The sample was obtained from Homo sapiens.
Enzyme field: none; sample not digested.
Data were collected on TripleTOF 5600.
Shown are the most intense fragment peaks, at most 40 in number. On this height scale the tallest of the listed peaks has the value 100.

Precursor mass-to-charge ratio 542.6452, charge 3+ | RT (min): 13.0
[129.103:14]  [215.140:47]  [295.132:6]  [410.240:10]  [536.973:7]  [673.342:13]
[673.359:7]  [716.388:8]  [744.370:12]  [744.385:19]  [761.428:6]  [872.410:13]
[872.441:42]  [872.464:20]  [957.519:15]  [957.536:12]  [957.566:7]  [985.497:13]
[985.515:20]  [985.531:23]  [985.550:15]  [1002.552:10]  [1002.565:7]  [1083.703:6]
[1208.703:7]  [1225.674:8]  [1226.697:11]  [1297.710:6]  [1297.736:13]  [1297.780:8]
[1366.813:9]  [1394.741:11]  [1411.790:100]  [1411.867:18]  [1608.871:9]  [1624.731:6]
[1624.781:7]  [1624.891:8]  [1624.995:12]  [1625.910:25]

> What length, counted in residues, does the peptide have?
The peptide is 15 residues long.

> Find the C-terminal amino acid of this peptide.
Valine, written V.

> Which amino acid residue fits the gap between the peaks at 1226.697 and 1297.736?
Difference 71.039, in line with alanine (A) (residue mass 71.037).

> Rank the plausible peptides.
IRQMSGAQIKIANPV
Chance of being right: 0.99

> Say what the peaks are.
[(215.140, "y2"), (536.973, "parent-NH3+++"), (673.342, "b6"), (716.388, "a7"), (744.385, "b7"), (872.441, "b8"), (957.536, "a9"), (985.531, "b9"), (1208.703, "b11-H2O"), (1226.697, "b11"), (1297.736, "b12"), (1394.741, "b13-NH3"), (1411.790, "b13"), (1625.910, "parent")]

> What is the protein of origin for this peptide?
Poly(rC)-binding protein 1 (PCBP1, Q15365), residues 305 to 319 (not unique: other genes encoding it, 1).